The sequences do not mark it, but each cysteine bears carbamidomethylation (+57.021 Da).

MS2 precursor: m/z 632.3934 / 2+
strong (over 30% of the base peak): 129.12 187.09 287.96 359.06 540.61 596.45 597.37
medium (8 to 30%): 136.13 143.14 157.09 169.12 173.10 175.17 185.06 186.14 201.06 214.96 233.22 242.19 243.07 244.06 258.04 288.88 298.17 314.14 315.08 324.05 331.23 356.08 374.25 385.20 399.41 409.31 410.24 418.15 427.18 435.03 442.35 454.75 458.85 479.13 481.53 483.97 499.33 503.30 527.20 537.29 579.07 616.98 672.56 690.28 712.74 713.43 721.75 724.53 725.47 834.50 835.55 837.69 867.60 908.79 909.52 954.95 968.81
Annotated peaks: 157.09 is a2 or y1-H2O, 175.17 is y1, 185.06 is b2, 298.17 is b3, 399.41 is a4, 409.31 is b4-H2O, 427.18 is b4, 483.97 is y9²⁺, 499.33 is y5, 540.61 is y10²⁺ or b5, 596.45 is y6, 597.37 is y6 13C, 724.53 is y7, 837.69 is y8
Suggested sequence: LALELKPPGVAR
Conf.: 99%
Mods: none
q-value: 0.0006
Measured neutral mass: 1262.772 Da
Order not fixed by the main ion series: L1-A2, P8-A11

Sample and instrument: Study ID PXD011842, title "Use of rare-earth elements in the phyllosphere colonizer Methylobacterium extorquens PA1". The specimen is from Methylorubrum extorquens PA1. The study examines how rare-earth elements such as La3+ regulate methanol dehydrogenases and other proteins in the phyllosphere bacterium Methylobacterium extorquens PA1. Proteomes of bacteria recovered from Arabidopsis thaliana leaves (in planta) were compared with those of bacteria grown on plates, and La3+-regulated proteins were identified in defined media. Recorded for this sample: strain: PA1; material: bacterial cells. The peptides result from digestion with trypsin. Precursors were fragmented using HCD; instrument: Orbitrap Fusion. The fragment scans are low resolution (about ±0.5 m/z).